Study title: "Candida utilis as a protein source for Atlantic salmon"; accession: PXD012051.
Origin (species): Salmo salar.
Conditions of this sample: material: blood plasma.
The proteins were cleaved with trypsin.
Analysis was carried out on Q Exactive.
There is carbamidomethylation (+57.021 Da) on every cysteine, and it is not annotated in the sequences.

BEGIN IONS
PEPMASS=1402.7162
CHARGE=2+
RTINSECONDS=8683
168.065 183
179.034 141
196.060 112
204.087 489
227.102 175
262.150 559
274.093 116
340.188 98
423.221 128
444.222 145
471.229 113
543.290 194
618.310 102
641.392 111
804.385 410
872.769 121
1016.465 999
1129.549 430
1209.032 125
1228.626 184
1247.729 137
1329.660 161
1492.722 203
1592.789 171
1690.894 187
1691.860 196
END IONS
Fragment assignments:
y2: 262.150
y6: 618.310
y8: 804.385
y10: 1016.465
y11: 1129.549
y12: 1228.626
y13: 1329.660
y14: 1492.722
y16: 1690.894
b4: 471.229
internal-PE: 227.102
internal-PEL: 340.188
internal-PFAQ: 444.222
internal-PFAQV: 543.290
Candidate peptides: {"MPELTPFAQVVVYTVLPDGEAVADSR": 0.90}
PTMs: none
Formula: C126H198N30O40S
Backbone bonds with an ion: 10 of 25
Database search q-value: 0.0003
Protein's organism: Salmo salar
Neutral mass: 2803.418 Da
Order taken from the database: M1-L4, T5-V10, P17-D18, G19-E20, A21-D24, S25-R26